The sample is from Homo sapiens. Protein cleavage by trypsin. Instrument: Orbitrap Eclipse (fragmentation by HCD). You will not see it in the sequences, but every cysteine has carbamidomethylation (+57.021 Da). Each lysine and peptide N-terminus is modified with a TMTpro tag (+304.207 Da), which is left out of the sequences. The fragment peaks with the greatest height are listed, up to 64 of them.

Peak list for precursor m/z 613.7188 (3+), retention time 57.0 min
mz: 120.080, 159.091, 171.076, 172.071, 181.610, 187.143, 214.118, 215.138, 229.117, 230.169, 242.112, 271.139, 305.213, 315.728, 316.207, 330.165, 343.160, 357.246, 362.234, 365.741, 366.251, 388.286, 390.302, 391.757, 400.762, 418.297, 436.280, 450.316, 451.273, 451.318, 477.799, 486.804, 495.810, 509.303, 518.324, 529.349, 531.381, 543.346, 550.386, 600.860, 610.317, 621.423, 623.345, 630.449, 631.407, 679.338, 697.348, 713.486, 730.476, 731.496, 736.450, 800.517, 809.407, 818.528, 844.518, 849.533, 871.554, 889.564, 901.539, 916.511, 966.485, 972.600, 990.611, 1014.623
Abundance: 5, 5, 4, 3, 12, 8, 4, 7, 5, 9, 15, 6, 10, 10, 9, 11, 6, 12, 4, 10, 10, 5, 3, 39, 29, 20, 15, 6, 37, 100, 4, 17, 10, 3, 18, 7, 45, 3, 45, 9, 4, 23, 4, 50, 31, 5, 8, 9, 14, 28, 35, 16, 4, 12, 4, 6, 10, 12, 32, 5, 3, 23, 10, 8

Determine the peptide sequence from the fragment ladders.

From precursor m/z 613.7188 and charge 3+, the neutral mass comes to 1838.135 Da.

y ions, from the C-terminus, starting at water plus a proton (19.018):
y1 451.318: +432.300 = K(+304.21)
y2 550.386: +99.068 = V
y3 621.423: +71.037 = A
y4 736.450: +115.027 = D
y5 849.533: +113.083 = L/I
Taking the last y ion from MH+ leaves 989.61 = residues not identified by this step

b fragments, read from the N-terminus, starting with one proton (1.007):
b1 418.297: +417.290 = L/I with the terminal +304.21
b2 531.381: +113.084 = L/I
b3 630.449: +99.068 = V
b4 731.496: +101.047 = T
b5 818.528: +87.032 = S
b6 889.564: +71.036 = A
b7 990.611: +101.047 = T

LIVTSATLDAVK, calculated mass 1838.137 Da, is the peptide that was matched. The ladders do not distinguish L from I.

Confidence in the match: 99%
Annotated peaks:
451.318,y1
550.386,y2
621.423,y3
736.450,y4
849.533,y5
418.297,b1
531.381,b2
630.449,b3
731.496,b4
818.528,b5
889.564,b6
990.611,b7
713.486,b4-H2O
800.517,b5-H2O
871.554,b6-H2O
972.600,b7-H2O
390.302,a1
187.143,TL-CO internal
215.138,TL internal
229.117,LD internal
330.165,TLD internal
305.213,intact tag